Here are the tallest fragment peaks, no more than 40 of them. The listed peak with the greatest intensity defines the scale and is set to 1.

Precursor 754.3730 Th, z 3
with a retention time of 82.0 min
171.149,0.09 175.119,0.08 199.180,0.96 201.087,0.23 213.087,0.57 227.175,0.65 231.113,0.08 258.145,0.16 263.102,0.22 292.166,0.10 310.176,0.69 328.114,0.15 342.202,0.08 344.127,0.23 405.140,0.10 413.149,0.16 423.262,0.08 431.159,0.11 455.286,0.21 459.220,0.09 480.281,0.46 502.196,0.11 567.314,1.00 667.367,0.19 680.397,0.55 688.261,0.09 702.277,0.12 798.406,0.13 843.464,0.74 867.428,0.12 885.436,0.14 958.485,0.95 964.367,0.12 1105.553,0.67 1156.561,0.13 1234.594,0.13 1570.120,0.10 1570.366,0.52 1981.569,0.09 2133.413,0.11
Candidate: LLLDPDMSAAEFDYLSGIYK
Probability correct: 99%
Modifications: none
Matched intensity: 85%
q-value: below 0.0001
Protein match: Dolichyl-diphosphooligosaccharide--protein glycosyltransferase subunit 2 (G4LWX4)
Position in protein: 510-529
Taxon: Schistosoma mansoni
Measured neutral mass: 2260.097 Da
Residues whose order the peaks leave open: L3-D4, P5-D6, Y19-K20
Labelled peaks:
171.149,0.09(?) 175.119,0.08(?) 199.180,0.96(a2) 201.087,0.23(AE internal) 213.087,0.57(DP internal) 227.175,0.65(b2) 231.113,0.08(?) 258.145,0.16(LSG internal) 263.102,0.22(FD internal) 292.166,0.10(y2-H2O) 310.176,0.69(y2) 328.114,0.15(DPD internal) 342.202,0.08(LLD internal) 344.127,0.23(PDM internal) 405.140,0.10(?) 413.149,0.16(?) 423.262,0.08(y3) 431.159,0.11(PDMS internal) 455.286,0.21(b4) 459.220,0.09(?) 480.281,0.46(y4) 502.196,0.11(PDMSA internal) 567.314,1.00(y5) 667.367,0.19(b6) 680.397,0.55(y6) 688.261,0.09(?) 702.277,0.12(?) 798.406,0.13(b7) 843.464,0.74(y7) 867.428,0.12(b8-H2O) 885.436,0.14(b8) 958.485,0.95(y8) 964.367,0.12(?) 1105.553,0.67(y9) 1156.561,0.13(b11) 1234.594,0.13(y10) 1570.120,0.10(?) 1570.366,0.52(?) 1981.569,0.09(?) 2133.413,0.11(?)

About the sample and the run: This one is from Schistosoma mansoni. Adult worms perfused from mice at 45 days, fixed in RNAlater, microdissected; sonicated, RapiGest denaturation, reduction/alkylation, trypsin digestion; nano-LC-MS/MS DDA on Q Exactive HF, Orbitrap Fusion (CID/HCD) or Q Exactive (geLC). Proteolytic enzyme: trypsin.